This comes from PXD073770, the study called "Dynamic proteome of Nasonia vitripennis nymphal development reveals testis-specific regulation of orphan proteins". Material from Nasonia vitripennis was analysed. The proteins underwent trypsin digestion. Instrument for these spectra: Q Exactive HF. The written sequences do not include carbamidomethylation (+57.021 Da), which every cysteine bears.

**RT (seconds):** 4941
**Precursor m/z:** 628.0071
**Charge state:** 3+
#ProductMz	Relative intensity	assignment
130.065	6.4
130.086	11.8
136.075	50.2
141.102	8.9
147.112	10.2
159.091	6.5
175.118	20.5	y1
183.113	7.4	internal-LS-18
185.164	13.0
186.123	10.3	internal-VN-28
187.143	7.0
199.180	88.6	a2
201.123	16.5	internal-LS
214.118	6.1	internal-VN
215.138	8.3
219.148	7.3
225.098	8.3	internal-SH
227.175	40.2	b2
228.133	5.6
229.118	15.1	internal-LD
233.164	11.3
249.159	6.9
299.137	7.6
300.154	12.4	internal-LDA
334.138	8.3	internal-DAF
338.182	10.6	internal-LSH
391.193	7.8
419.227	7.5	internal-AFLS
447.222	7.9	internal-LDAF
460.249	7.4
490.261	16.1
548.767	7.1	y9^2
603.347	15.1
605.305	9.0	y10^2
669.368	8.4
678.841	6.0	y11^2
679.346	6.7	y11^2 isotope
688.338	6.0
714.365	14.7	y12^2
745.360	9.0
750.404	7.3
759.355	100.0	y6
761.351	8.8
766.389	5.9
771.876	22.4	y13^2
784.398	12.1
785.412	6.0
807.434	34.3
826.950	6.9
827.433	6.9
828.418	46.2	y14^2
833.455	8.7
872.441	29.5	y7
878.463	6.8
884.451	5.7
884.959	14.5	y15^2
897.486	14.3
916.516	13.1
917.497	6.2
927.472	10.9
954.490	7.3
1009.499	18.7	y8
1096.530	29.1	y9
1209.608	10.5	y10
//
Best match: ILLDAFLSHLPNCVNR
Confidence in the match: 0.99
Formula: C84H136N24O23S | Intensity explained: 59% | Cleavages seen: 11 of 15 | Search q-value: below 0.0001 | Protein: Regulator of nonsense transcripts 2 (A0A7M7IN03) | Residues: 432-447 | Protein's organism: Nasonia vitripennis | Order not fixed by the main ion series: P11-N15